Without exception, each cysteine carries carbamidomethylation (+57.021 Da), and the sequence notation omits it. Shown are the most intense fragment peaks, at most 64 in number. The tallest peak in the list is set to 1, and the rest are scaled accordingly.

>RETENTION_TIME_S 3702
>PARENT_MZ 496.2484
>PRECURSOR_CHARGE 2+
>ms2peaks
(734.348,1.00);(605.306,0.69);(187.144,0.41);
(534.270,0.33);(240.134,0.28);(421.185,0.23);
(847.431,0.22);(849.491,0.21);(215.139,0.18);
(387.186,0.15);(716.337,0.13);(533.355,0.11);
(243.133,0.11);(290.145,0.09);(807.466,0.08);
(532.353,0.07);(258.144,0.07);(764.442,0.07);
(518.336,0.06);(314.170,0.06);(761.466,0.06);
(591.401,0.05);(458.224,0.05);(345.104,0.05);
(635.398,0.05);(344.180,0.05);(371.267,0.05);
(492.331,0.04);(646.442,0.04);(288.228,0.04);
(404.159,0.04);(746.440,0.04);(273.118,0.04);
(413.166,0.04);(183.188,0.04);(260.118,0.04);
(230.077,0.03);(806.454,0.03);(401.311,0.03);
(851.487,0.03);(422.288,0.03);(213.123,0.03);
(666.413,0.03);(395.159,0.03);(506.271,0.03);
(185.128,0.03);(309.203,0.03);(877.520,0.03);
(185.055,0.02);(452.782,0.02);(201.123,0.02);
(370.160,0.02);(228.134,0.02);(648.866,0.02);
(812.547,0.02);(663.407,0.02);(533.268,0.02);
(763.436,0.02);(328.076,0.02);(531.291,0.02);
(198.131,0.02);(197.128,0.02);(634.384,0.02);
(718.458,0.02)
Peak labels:
y2 +DR	290.145
y3 +M	421.185
y4 +L	534.270
y5 +A	605.306
y6 +E	734.348
y7 +I	847.431
b2 +(carb)-TI	258.144
b3 +E	387.186
b4 +A	458.224
y2-NH3	273.118
y3-NH3	404.159
y6-H2O	716.337
b2-H2O	240.134
int AL	185.128
int IE-CO	215.139
int IE	243.133
int IEA	314.170
First choice: (carb)-TIEALMDR (0.99)
Precursor error: +1.8 ppm
Backbone bonds with an ion: 6 of 7
Source protein: Small ribosomal subunit protein bS6m (MRPS6, P82932)
Protein's organism: Homo sapiens
Observed mass: 990.482 Da
Order taken from the database: D7-R8

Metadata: Sample organism: Homo sapiens. Sample conditions: strain: BT-474; material: cultured breast cancer cells; extract: full proteome, hydrophilic strong anion exchange fractionation; fraction: 10. The digest was prepared with trypsin. Fragmentation type: HCD.